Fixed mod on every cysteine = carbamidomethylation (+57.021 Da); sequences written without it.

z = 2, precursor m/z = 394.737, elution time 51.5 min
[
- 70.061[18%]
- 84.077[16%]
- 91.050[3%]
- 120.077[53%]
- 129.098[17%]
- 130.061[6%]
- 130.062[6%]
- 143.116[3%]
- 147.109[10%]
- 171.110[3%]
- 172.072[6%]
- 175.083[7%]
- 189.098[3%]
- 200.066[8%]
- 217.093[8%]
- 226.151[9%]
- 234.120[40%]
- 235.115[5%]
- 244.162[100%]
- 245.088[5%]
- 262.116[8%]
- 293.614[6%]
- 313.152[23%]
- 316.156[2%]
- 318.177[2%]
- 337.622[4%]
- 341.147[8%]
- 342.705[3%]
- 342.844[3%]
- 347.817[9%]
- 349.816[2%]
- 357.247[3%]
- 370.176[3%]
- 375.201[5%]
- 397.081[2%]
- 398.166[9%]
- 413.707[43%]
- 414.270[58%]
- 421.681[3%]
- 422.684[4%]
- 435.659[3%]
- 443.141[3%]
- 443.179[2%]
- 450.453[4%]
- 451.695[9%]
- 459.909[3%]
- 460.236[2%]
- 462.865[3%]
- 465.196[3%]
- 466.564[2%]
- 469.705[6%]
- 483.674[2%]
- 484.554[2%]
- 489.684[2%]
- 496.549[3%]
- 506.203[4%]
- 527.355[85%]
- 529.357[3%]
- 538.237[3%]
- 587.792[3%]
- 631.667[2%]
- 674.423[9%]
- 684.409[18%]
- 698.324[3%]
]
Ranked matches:
1) NFIGLPK (confidence 99%)
Modified residues: none; Formula: C38H61N9O9; Calculated mass: 787.4592 Da; Intensity explained: 45%; Backbone bonds with an ion: 5 of 6; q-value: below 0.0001; Protein: Peroxiredoxin (CPM_0883, A0A1N5UCL2); Observed mass: 787.459 Da; Residues the ladder does not order: P6-K7
Fragment ions:
[
- 70.061[18%] = none
- 84.077[16%] = none
- 91.050[3%] = none
- 120.077[53%] = none
- 129.098[17%] = none
- 130.061[6%] = none
- 130.062[6%] = none
- 143.116[3%] = int IG-CO
- 147.109[10%] = none
- 171.110[3%] = int IG
- 172.072[6%] = none
- 175.083[7%] = none
- 189.098[3%] = none
- 200.066[8%] = none
- 217.093[8%] = none
- 226.151[9%] = none
- 234.120[40%] = a2
- 235.115[5%] = none
- 244.162[100%] = y2
- 245.088[5%] = b2-NH3
- 262.116[8%] = b2
- 293.614[6%] = none
- 313.152[23%] = none
- 316.156[2%] = none
- 318.177[2%] = int FIG
- 337.622[4%] = none
- 341.147[8%] = none
- 342.705[3%] = none
- 342.844[3%] = none
- 347.817[9%] = none
- 349.816[2%] = none
- 357.247[3%] = y3
- 370.176[3%] = none
- 375.201[5%] = b3
- 397.081[2%] = none
- 398.166[9%] = none
- 413.707[43%] = none
- 414.270[58%] = y4
- 421.681[3%] = none
- 422.684[4%] = none
- 435.659[3%] = none
- 443.141[3%] = none
- 443.179[2%] = none
- 450.453[4%] = none
- 451.695[9%] = none
- 459.909[3%] = none
- 460.236[2%] = none
- 462.865[3%] = none
- 465.196[3%] = none
- 466.564[2%] = none
- 469.705[6%] = none
- 483.674[2%] = none
- 484.554[2%] = none
- 489.684[2%] = none
- 496.549[3%] = none
- 506.203[4%] = none
- 527.355[85%] = y5
- 529.357[3%] = none
- 538.237[3%] = none
- 587.792[3%] = none
- 631.667[2%] = none
- 674.423[9%] = y6
- 684.409[18%] = none
- 698.324[3%] = none
]

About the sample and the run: Source species: Cuniculiplasma divulgatum. Sample details: strain: S5 (JCM 30642T); material: cells; medium: modified DSMZ medium 88. Cleaved with trypsin.